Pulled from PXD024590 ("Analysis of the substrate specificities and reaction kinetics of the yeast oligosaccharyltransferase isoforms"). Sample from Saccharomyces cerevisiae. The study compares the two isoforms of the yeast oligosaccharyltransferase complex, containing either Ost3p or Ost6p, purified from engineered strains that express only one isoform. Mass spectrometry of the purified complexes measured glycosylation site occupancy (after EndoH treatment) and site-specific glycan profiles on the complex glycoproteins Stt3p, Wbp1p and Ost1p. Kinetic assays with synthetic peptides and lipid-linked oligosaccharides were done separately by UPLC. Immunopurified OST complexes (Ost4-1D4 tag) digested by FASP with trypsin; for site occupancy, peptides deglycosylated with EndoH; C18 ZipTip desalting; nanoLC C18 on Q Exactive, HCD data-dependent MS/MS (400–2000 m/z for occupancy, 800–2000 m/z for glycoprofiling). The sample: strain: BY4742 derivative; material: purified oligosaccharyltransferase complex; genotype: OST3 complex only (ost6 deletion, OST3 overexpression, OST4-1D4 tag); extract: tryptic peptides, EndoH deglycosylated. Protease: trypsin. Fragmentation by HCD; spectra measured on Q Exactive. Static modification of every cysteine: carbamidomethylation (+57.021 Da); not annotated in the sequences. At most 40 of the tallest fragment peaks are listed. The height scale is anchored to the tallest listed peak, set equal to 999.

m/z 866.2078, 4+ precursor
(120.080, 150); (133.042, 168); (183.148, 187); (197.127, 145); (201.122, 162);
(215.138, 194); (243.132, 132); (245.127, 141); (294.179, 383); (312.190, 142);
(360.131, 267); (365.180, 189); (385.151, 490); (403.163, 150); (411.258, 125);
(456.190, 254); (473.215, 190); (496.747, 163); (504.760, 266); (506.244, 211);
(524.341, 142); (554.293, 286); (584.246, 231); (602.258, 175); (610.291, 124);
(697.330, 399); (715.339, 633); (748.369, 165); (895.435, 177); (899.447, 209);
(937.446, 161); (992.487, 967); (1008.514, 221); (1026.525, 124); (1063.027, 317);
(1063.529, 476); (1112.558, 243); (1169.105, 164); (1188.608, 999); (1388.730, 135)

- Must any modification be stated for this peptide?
  None to report.

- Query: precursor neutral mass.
  M = (m/z − 1.00728) × 4 = 3460.802 Da.

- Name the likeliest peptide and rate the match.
  ELCAQLPITVLVNNVGQSHSIPVPFLETEEK
Match confidence: 99%
Other candidates: nothing close

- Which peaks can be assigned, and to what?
  Imm-F at 120.08, Imm-C(cam) at 133.04, internal PV at 197.13, internal TV at 201.12, a2 at 215.14, b2 at 243.13, internal PF at 245.13, internal PVP at 294.18, internal PIT at 312.19, internal CAQ at 360.13, b3-H2O at 385.15, b3 at 403.16, internal PITV at 411.26, b4-H2O at 456.19, internal LCAQ at 473.22, y8^2+ at 496.75, y4 at 506.24, internal PITVL at 524.34, b5-H2O at 584.25, b5 at 602.26, b6-H2O at 697.33, b6 at 715.34, y6 at 748.37, y7 at 895.44, y16^2+ at 899.45, y8 at 992.49, b9-H2O at 1008.51, b9 at 1026.53, y19^2+ at 1063.03, y19^2+ iso1 at 1063.53, y20^2+ at 1112.56, y21^2+ at 1169.11, y10 at 1188.61, y12 at 1388.73